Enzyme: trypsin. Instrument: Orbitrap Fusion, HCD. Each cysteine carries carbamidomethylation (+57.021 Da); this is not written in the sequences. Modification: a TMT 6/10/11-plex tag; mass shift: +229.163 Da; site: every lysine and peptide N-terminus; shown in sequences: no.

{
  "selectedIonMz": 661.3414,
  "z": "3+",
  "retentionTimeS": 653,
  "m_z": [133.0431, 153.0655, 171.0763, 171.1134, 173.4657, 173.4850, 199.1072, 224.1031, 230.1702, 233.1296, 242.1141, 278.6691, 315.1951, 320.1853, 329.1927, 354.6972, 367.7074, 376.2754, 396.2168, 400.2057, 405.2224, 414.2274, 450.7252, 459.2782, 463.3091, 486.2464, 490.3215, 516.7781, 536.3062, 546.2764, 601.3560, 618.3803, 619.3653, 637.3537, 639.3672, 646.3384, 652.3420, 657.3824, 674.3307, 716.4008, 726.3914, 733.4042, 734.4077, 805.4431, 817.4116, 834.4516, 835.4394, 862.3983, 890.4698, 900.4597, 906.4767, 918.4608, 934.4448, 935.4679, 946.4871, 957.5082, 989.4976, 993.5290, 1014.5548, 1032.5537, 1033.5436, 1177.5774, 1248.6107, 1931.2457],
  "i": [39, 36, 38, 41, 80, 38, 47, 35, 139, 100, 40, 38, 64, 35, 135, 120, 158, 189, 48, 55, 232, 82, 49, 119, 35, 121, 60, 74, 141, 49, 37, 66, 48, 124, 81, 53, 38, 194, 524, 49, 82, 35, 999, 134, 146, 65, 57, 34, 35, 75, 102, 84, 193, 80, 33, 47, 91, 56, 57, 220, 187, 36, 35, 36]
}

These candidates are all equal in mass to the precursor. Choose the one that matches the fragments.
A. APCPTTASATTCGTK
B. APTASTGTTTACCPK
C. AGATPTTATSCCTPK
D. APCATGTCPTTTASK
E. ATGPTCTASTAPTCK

Pick E, ATGPTCTASTAPTCK. The counts of b and y ions that match are 1 for A, 2 for B, 4 for C, 2 for D and 14 for E.

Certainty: secure, 99%
Fragment assignments:
m/z 734.41: y4
m/z 657.38: b5
m/z 376.28: y1
m/z 367.71: y4++
m/z 817.41: b6
m/z 536.31: y2
m/z 230.17: intact tag
m/z 805.44: y5
m/z 637.35: y3
m/z 459.28: b3
m/z 989.50: b8
m/z 918.46: b7
m/z 639.37: b5-H2O
m/z 900.46: b7-H2O
m/z 993.53: y7
m/z 716.40: y4-H2O
m/z 199.11: int PT
m/z 171.11: int PT-CO
m/z 133.04: imm. C(cam)
m/z 1177.58: b10
m/z 1248.61: b11